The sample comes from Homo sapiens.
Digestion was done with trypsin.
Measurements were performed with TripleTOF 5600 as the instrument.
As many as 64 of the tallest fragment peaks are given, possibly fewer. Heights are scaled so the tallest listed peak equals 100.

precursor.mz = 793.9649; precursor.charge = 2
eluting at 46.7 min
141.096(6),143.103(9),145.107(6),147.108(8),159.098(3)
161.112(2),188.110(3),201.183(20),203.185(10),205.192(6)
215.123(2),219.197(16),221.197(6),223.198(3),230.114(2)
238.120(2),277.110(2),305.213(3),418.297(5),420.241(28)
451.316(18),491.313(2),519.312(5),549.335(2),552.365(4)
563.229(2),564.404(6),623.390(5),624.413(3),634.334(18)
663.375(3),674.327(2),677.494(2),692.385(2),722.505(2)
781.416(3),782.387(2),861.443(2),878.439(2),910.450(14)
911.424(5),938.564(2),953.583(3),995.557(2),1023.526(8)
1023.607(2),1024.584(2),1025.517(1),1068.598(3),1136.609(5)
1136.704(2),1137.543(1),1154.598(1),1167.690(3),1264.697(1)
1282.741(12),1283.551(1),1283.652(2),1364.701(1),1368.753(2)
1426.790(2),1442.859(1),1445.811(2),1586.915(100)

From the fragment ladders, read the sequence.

Precursor neutral mass is 1585.915 Da (m/z 793.9649, charge state 2+).

y series, C-terminal residue first, counted from water plus a proton (19.018):
y1 451.316: +432.298 = K(+304.21)
y2 564.404: +113.088 = L/I
y3 677.494: +113.090 = L/I
y 1167.690: +490.196 = a gap of unknown composition
What remains between the final y ion and the whole peptide (MH+)? 419.23 = D with the terminal +304.21

Here is the b series, read from the N-terminus and starting from a proton (1.007):
b1 420.241: +419.234 = D with the terminal +304.21
b2 519.312: +99.071 = V
b3 634.334: +115.022 = D
b4 781.416: +147.082 = F
b5 910.450: +129.034 = E
b6 1023.526: +113.076 = L/I
b7 1136.609: +113.083 = L/I
MH+ - H2O - last b ion: 432.30 = K(+304.21)

The matched sequence, [iTRAQ8plex]-DVDFELIK[iTRAQ8plex], has a theoretical mass of 1585.918 Da. Telling L from I takes more than these masses.

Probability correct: 99%
Fragment assignments:
* 420.241 = b1
* 634.334 = b3
* 451.316 = y1
* 910.450 = b5
* 1023.526 = b6
* 564.404 = y2
* 519.312 = b2
* 1136.609 = b7
* 953.583 = y5
* 305.213 = whole tag
* 1167.690 = y7
* 781.416 = b4
* 677.494 = y3
* 491.313 = a2